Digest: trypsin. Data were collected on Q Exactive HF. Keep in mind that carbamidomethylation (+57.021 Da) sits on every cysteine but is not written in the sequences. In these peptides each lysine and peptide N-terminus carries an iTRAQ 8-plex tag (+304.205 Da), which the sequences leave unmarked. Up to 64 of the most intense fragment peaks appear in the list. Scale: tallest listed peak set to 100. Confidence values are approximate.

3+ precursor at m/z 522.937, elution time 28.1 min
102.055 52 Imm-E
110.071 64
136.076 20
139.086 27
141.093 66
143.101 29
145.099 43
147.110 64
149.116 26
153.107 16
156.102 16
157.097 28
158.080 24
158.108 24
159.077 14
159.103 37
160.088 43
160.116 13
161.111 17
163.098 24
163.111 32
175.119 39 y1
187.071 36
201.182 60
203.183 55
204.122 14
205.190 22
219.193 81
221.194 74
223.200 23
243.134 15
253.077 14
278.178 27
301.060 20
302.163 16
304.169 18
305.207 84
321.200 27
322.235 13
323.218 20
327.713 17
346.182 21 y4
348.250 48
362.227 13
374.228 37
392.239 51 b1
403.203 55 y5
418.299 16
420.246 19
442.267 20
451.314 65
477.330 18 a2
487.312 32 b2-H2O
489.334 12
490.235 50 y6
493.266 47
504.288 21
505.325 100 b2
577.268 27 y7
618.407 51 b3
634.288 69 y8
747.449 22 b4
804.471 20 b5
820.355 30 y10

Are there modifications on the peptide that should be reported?
No, none to report.

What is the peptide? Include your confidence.
SLLEGEGSSGGGGR
Confidence: near certain

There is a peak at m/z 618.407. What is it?
The peak at m/z 618.407 is b3: the first 3 residues (SLL), charge 1+.

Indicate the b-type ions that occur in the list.
b1, b2, b3, b4 and b5.

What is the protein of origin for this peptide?
Keratin, type I cytoskeletal 10 (KRT10, P13645, Homo sapiens), residues 451 to 464.

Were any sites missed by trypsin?
No.